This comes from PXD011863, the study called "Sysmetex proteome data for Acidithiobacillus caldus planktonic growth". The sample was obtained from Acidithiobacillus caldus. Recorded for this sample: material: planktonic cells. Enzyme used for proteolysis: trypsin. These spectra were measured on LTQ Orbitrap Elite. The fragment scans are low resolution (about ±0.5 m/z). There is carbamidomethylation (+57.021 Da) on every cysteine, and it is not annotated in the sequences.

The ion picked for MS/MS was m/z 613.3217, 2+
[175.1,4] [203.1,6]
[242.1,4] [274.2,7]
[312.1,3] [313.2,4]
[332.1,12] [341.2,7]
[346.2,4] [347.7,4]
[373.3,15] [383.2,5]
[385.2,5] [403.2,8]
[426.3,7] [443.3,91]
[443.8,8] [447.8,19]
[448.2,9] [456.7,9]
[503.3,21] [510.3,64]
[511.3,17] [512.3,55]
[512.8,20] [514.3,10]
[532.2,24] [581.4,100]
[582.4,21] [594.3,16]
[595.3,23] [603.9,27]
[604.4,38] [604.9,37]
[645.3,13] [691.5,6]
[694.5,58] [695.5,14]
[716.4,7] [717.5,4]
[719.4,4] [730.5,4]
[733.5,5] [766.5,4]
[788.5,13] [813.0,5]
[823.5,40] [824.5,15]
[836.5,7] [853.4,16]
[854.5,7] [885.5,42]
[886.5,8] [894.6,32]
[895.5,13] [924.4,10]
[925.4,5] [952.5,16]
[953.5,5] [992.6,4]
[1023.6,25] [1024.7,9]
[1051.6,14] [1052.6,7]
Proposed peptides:
- AMEAEIAHVVR | 0.99
Formula: C52H88N16O16S | Error: +0.3 ppm | Explained intensity: 64% | Protein match: 5-methyltetrahydropteroyltriglutamate--homocysteine methyltransferase (metE, A0A1E7YXM6) | Position in protein: 489-499 | Neutral mass: 1224.629 Da | Residues whose order the peaks leave open: A1-M2
Labelled peaks:
[175.1,4](n/a) [203.1,6](b2)
[242.1,4](n/a) [274.2,7](y2)
[312.1,3](n/a) [313.2,4](n/a)
[332.1,12](b3) [341.2,7](n/a)
[346.2,4](n/a) [347.7,4](y6^2)
[373.3,15](y3) [383.2,5](n/a)
[385.2,5](b4-H2O) [403.2,8](b4)
[426.3,7](n/a) [443.3,91](n/a)
[443.8,8](n/a) [447.8,19](y8^2)
[448.2,9](n/a) [456.7,9](n/a)
[503.3,21](y9-H2O^2) [510.3,64](y4)
[511.3,17](y4 M+1) [512.3,55](y9^2)
[512.8,20](n/a) [514.3,10](b5-H2O)
[532.2,24](b5) [581.4,100](y5)
[582.4,21](y5 M+1) [594.3,16](n/a)
[595.3,23](n/a) [603.9,27](n/a)
[604.4,38](precursor-H2O^2) [604.9,37](n/a)
[645.3,13](b6) [691.5,6](n/a)
[694.5,58](y6) [695.5,14](y6 M+1)
[716.4,7](b7) [717.5,4](n/a)
[719.4,4](n/a) [730.5,4](n/a)
[733.5,5](n/a) [766.5,4](n/a)
[788.5,13](n/a) [813.0,5](n/a)
[823.5,40](y7) [824.5,15](y7 M+1)
[836.5,7](n/a) [853.4,16](b8)
[854.5,7](b8 M+1) [885.5,42](n/a)
[886.5,8](n/a) [894.6,32](y8)
[895.5,13](y8 M+1) [924.4,10](n/a)
[925.4,5](n/a) [952.5,16](b9)
[953.5,5](b9 M+1) [992.6,4](n/a)
[1023.6,25](y9) [1024.7,9](y9 M+1)
[1051.6,14](b10) [1052.6,7](b10 M+1)